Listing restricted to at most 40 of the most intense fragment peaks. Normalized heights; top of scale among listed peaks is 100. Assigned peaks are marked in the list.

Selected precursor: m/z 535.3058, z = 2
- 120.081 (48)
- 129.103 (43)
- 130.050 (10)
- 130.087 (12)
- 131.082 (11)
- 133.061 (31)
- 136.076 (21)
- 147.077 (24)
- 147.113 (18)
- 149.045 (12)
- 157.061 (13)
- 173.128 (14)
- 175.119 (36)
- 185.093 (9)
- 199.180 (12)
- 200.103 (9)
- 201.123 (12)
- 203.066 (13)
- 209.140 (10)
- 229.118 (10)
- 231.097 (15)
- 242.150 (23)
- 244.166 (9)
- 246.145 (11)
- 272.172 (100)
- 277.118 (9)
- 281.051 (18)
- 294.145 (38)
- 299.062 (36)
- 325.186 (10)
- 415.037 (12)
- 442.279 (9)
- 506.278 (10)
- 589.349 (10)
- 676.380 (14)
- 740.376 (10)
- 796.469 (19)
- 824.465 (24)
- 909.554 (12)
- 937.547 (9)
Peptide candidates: unidentified

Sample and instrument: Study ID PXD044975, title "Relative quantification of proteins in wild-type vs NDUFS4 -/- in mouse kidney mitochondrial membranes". The sample was obtained from Mus musculus. The sample: material: kidney mitochondrial membranes; genotype: wild type; health: healthy; time: age 4-5 weeks. Protease: trypsin. The instrument was Q Exactive HF, and the fragmentation method was HCD.